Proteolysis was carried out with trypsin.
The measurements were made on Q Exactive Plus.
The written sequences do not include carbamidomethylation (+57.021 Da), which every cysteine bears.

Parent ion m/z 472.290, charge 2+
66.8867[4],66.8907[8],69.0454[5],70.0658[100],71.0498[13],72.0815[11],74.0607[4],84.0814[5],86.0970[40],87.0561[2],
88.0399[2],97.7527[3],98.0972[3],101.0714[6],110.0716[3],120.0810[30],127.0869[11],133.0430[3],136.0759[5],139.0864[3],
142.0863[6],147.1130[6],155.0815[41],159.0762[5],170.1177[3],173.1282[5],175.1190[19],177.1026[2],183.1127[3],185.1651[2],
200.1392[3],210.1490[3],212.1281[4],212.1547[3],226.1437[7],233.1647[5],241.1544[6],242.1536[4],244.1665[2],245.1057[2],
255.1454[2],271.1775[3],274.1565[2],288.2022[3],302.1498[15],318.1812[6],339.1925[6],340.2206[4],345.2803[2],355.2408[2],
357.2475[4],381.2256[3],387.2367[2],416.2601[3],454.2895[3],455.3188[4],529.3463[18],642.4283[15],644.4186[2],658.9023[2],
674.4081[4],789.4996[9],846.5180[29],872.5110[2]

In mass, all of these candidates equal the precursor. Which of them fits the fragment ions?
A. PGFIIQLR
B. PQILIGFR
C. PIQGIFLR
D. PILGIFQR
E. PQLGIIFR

Final answer: A, PGFIIQLR. Ion types: b and y; matched: 9 for A, 2 for B, 3 for C, 2 for D and 2 for E.

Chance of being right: 99%
Fragment matches:
175.1190	y1+
288.2022	y2+
416.2601	y3+
529.3463	y4+
642.4283	y5+
789.4996	y6+
846.5180	y7+
155.0815	b2+
302.1498	b3+
271.1775	y2-NH3+
127.0869	a2+
274.1565	a3+
318.1812	int(GFI)
70.0658	imm P
86.0970	imm L/I
101.0714	imm Q
120.0810	imm F